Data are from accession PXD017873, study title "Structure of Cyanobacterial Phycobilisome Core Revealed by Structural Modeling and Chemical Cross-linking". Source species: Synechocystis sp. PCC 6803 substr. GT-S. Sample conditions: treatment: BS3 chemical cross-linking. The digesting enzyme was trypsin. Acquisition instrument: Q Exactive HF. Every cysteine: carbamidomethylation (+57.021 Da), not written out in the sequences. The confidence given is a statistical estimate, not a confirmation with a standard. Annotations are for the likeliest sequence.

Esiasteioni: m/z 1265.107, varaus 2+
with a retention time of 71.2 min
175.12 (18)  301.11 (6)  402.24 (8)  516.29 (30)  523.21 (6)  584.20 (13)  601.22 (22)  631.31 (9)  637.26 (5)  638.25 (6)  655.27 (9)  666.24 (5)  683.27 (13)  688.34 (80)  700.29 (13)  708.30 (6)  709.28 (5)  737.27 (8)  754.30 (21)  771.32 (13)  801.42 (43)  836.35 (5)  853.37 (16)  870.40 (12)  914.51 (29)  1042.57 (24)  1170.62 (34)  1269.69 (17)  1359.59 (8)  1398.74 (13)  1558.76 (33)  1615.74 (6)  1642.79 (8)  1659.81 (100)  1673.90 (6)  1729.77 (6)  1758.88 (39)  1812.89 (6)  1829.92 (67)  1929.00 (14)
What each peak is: [(175.12, "y1 +R"), (402.24, "y3 +QV"), (516.29, "y4 +N"), (631.31, "y5 +D"), (688.34, "y6 +G"), (801.42, "y7 +L"), (914.51, "y8 +L"), (1042.57, "y9 +Q"), (1170.62, "y10 +Q"), (1269.69, "y11 +V"), (1398.74, "y12 +E"), (1558.76, "y13 +C"), (1659.81, "y14 +T"), (1758.88, "y15 +V"), (1829.92, "y16 +A"), (1929.00, "y17 +V"), (301.11, "b3 +NS(+27.99)A"), (601.22, "b6 +GNE"), (700.29, "b7 +V"), (771.32, "b8 +A"), (870.40, "b9 +V"), (1359.59, "b13"), (1642.79, "y14-NH3"), (1812.89, "y16-NH3"), (584.20, "b6-NH3"), (683.27, "b7-NH3"), (754.30, "b8-NH3"), (853.37, "b9-NH3")]
Proposed sequence: NS(+27.99)AGNEVAVTCEVQQLLGDNQVR
Est. probability: 0.85
Other contenders: none of these (prob. 0.15)
Modified residues: formylation on S2; Theoretical neutral mass: 2528.1925 Da; Source protein: ATP synthase subunit beta (atpD, P26527); Position in protein: 43-65; Protein's organism: Synechocystis sp.; Residues the ladder does not order: N1-A3, G4-E6, Q21-V22